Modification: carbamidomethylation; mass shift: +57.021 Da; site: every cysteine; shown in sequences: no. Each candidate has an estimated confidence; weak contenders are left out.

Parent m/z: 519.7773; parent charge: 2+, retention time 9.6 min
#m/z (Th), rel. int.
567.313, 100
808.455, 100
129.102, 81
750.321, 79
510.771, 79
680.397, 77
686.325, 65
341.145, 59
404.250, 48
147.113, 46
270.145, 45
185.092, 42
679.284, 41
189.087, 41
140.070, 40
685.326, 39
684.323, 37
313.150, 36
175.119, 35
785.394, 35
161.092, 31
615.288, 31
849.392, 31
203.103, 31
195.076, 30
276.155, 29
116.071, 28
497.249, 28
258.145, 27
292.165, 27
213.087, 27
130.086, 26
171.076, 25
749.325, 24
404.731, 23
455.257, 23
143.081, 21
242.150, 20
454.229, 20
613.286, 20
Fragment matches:
* 147.113 = y1 +K
* 276.155 = y2 +E
* 404.250 = y3 +K
* 567.313 = y4 +Y
* 680.397 = y5 +L
* 808.455 = y7 +GA
* 404.731 = y7 2+
* 455.257 = y8 2+ +T
* 129.102 = y1-H2O
* 130.086 = y1-NH3
* 258.145 = y2-H2O
* 213.087 = b2-H2O
* 341.145 = b4-H2O
* 454.229 = b5-H2O
* 203.103 = a2
* 510.771 = precursor-H2O 2+
* 242.150 = GAL internal
* 292.165 = YK internal
Putative peptide: ETGALYKEK
Assignment confidence: 0.99
Formula: C46H75N11O16
Precursor error: +0.7 ppm
Explained intensity: 51%
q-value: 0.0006
Protein match: UDP-glucose:glycoprotein glucosyltransferase 1 (UGGT1, Q9NYU2)
Location: 1532-1540
Organism: Homo sapiens
Observed mass: 1037.540 Da

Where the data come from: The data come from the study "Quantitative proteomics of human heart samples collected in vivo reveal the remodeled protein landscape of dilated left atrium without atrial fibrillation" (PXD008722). Sample origin: Homo sapiens. Proteins were proteolysed with trypsin. Spectra were recorded on Q Exactive using HCD fragmentation.